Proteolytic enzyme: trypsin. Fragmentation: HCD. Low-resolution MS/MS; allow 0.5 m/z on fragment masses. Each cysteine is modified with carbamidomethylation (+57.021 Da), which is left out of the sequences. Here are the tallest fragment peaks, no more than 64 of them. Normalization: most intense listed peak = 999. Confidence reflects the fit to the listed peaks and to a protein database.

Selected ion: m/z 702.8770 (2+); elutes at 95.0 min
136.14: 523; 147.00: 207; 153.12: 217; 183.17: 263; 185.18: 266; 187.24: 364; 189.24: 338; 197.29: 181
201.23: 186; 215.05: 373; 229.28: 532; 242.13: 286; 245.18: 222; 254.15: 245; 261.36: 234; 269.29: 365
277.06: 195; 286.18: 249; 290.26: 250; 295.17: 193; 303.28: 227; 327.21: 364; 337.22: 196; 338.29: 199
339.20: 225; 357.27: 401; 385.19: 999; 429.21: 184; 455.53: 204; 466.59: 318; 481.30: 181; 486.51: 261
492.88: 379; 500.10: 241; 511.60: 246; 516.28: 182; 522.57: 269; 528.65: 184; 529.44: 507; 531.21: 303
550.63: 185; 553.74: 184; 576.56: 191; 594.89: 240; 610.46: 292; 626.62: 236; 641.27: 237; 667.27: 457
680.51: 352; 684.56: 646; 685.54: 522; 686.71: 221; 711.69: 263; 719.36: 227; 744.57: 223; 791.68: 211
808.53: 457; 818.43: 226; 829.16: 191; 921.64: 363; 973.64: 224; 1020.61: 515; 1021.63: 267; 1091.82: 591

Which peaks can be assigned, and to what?
ion	m/z
y2 +QR	303.28
y5 +DVY	680.51
y6 +Q	808.53
y7 +L	921.64
y8 +V	1020.61
y9 +A	1091.82
b2 +DV	215.05
b4 +VA	385.19
b2-H2O	197.29
a2	187.24
a3 or y2-NH3	286.18
y3 or b5-H2O	466.59
immonium Y	136.14
y8 isotope	1021.63

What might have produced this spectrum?
DVVAVLQDVYQR (confidence 99%)

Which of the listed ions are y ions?
y2, y5, y6, y7, y8 and y9.